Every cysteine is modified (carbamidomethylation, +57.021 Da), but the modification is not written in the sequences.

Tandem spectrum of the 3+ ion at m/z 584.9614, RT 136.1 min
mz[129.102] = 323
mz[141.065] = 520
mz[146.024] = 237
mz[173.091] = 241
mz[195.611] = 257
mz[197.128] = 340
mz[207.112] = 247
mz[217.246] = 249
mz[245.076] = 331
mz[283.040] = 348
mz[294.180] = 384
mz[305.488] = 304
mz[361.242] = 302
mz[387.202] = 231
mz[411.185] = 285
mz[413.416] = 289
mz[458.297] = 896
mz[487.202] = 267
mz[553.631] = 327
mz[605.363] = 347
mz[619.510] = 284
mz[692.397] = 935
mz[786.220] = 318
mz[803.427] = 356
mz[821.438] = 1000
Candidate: ELADEFNIESFPTLK, 90%
PTMs: none
Elemental formula: C80H121N17O27
Calculated monoisotopic mass: 1751.8618 Da
Error: +0.3 ppm
Intensity explained: 54%
Cleavages seen: 5 of 14
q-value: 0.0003
Order taken from the database: E1-I8, T13-K15
Fragment assignments: 129.102: y1-H2O; 245.076: internal DE; 294.180: y5-H2O++; 361.242: y3; 411.185: b4-H2O; 458.297: y4; 605.363: y5; 692.397: y6; 803.427: y7-H2O; 821.438: y7

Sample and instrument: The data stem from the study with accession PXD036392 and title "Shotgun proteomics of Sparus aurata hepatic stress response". Biological source: Sparus aurata. Sample conditions: material: liver; trial: overcrowding; time: 54 days. The peptides come from proteins digested with trypsin. Acquisition was done on Q Exactive.